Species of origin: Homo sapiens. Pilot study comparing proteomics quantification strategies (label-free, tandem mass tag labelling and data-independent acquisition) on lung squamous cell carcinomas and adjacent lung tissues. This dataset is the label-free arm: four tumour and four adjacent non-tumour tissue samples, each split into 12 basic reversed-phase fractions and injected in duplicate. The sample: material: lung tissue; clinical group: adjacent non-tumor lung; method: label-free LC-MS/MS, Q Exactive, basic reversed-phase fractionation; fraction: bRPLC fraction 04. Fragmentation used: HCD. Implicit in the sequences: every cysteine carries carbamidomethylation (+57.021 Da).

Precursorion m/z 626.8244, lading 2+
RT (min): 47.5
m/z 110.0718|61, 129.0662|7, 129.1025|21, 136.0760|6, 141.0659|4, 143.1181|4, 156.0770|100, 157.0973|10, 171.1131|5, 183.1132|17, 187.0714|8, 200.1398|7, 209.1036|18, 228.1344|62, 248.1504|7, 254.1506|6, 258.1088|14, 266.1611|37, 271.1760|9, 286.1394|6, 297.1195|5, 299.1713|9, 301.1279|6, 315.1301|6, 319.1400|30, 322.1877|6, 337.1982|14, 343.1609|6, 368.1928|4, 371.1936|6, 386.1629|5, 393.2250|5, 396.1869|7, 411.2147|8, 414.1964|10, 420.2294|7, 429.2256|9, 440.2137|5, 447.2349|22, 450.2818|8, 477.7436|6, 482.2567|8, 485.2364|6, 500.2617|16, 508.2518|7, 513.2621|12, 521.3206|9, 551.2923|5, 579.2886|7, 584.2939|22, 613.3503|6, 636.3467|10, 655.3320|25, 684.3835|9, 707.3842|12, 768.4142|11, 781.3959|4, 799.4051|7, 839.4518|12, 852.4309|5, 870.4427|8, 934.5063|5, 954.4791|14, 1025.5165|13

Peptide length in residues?
12 residues.

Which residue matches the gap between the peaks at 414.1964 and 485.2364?
The gap comes to 71.0400. The residue that fits is alanine (A), residue mass 71.0371.

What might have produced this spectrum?
AGVAN(deam)ALAHKYH, probability 99%

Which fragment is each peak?
* 156.0770 = y1
* 228.1344 = b3
* 110.0718 = imm(H)
* 266.1611 = int(HK)
* 319.1400 = y2
* 655.3320 = y5
* 447.2349 = y3
* 584.2939 = y4
* 129.1025 = int(GV-28)
* 209.1036 = int(AH)
* 500.2617 = int(AHKY)
* 954.4791 = y8
* 337.1982 = int(AHK)
* 258.1088 = int(AN(deam)A)
* 1025.5165 = y9
* 839.4518 = y7
* 513.2621 = y9^2
* 768.4142 = y6
* 157.0973 = int(GV)
* 414.1964 = b5
* 429.2256 = y3-18
* 299.1713 = b4
* 271.1760 = a4
* 450.2818 = int(LAHK)
* 187.0714 = int(AN(deam))
* 396.1869 = b5-18
* 129.0662 = b2
* 420.2294 = y7^2
* 200.1398 = a3
* 477.7436 = y8^2
* 371.1936 = int(AN(deam)AL)
* 301.1279 = y2-18
* 343.1609 = int(GVAN(deam))
* 322.1877 = int(LAH)
* 286.1394 = int(VAN(deam))
* 136.0760 = imm(Y)
* 485.2364 = b6
* 393.2250 = int(ALAH)
* 171.1131 = int(VA)
* 934.5063 = b10
* 143.1181 = int(VA-28)

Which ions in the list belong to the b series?
b2, b3, b4, b5, b6 and b10.

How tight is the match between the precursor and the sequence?
The m/z should be 626.8253 in theory, so the error is -1.4 ppm.

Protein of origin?
Hemoglobin subunit delta (HBD, P02042), residues 136 to 147; the same sequence is also encoded elsewhere (other genes: 1).

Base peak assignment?
Ion y1 is the peak at m/z 156.0770: the last residue (H), charge 1+.